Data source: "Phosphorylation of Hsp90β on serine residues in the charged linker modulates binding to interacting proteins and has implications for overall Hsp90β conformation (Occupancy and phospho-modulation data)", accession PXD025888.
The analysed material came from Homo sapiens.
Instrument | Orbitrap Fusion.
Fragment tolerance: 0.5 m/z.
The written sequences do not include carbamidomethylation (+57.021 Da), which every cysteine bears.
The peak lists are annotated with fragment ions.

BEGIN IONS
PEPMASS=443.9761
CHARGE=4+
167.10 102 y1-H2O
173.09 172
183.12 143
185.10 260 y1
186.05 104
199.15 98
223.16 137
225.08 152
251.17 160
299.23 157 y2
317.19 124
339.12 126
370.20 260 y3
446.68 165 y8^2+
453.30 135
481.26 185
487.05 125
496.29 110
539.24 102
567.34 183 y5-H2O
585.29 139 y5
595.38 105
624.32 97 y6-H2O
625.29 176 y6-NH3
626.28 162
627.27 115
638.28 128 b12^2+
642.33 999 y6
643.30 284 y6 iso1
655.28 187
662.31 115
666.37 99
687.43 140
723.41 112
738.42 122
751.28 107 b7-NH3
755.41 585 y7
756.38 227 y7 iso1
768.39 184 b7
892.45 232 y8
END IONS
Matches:
1. LNSHMNALHLGSQANR(+10.01)	very high, 99%
Calculated monoisotopic mass: 1771.8776 Da
Explained intensity: 59%
Residues whose order the peaks leave open: L1-A7